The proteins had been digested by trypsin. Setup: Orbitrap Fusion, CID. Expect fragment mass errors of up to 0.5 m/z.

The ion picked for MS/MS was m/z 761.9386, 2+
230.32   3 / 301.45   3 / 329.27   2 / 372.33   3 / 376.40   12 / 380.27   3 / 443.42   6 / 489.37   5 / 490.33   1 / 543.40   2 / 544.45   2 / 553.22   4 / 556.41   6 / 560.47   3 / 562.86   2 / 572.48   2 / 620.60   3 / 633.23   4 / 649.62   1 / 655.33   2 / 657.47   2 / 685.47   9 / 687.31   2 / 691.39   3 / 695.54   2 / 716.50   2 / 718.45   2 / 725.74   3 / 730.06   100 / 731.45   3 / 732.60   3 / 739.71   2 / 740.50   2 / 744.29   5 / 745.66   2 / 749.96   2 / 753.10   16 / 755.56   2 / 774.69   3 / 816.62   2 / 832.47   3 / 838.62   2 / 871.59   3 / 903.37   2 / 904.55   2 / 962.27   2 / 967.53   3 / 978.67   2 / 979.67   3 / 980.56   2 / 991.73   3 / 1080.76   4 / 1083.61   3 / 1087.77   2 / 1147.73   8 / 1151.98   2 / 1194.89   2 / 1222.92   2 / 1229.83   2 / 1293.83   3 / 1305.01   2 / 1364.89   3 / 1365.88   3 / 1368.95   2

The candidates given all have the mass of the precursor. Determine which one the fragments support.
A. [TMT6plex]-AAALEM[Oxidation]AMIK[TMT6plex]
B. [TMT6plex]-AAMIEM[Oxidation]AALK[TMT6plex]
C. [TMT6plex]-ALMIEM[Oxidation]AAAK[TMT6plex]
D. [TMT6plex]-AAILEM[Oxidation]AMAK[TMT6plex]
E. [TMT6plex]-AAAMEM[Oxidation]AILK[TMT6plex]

The answer is A, [TMT6plex]-AAALEM[Oxidation]AMIK[TMT6plex].

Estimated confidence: confident, 99%
Assigned peaks: 753.10 -> prec-18^2, 376.40 -> y1, 685.47 -> b5, 1147.73 -> b9, 556.41 -> b4, 443.42 -> b3, 489.37 -> y2, 1080.76 -> y7, 301.45 -> b1, 620.60 -> y3, 832.47 -> b6, 967.53 -> y6, 691.39 -> y4, 372.33 -> b2, 1222.92 -> y9, 490.33 -> y2 13C